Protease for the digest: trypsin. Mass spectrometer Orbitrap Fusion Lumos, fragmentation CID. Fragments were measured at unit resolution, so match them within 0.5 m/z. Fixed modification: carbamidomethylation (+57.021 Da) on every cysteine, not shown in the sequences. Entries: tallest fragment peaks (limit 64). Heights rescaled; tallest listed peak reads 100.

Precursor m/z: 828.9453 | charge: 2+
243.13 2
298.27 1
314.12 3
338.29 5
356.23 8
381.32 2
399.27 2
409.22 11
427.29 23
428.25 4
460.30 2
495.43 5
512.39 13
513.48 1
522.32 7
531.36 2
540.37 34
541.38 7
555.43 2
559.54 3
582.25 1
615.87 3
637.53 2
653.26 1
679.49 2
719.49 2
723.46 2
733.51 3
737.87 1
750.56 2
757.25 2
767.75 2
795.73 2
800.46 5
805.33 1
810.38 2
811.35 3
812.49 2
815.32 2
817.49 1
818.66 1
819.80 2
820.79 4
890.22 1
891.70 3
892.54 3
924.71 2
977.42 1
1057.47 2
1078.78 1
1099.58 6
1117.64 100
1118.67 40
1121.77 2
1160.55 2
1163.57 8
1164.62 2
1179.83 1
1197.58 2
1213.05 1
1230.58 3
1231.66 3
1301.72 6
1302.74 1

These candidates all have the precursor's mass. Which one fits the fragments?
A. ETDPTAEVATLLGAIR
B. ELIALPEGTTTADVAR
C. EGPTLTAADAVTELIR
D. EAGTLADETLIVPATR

Answer B: ELIALPEGTTTADVAR. Matches (b and y ions) = 0 for A, 16 for B, 0 for C and 0 for D.

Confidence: 0.99
Fragment annotation:
m/z 1117.64: y11
m/z 1118.67: y11 isotope
m/z 540.37: b5
m/z 427.29: b4
m/z 512.39: a5
m/z 409.22: b4-H2O
m/z 356.23: b3
m/z 522.32: b5-H2O
m/z 541.38: b5 isotope
m/z 1099.58: y11-H2O
m/z 1301.72: y13
m/z 338.29: b3-H2O
m/z 428.25: b4 isotope
m/z 615.87: y12++
m/z 733.51: y7
m/z 1230.58: y12
m/z 559.54: y11++
m/z 531.36: y5
m/z 399.27: a4
m/z 924.71: b9
m/z 243.13: b2
m/z 460.30: y4
m/z 1302.74: y13 isotope